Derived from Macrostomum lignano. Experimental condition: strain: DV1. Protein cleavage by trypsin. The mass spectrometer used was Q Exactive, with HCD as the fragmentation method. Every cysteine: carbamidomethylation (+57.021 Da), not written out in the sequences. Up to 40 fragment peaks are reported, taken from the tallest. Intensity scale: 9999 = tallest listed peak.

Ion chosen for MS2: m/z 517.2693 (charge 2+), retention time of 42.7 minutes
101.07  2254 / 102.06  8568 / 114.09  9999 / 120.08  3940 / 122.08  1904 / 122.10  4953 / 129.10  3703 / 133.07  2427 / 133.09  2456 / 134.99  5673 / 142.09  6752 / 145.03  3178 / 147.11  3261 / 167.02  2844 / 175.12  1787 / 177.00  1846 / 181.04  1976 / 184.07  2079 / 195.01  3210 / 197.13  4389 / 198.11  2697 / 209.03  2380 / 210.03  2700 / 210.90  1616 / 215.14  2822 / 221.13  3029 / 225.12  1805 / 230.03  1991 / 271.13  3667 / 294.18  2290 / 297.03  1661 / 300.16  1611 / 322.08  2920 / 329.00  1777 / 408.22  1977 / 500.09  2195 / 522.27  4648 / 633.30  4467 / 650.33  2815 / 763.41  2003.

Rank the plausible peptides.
{"(ac)-VELQNNFK": 0.99}

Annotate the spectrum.
ion	m/z
immonium Q	101.07
immonium E	102.06
a1	114.09
immonium F	120.08
y1-18	129.10
b1	142.09
y1	147.11
b2	271.13
y2	294.18
y3	408.22
y4	522.27
y5-17	633.30
y5	650.33
y6	763.41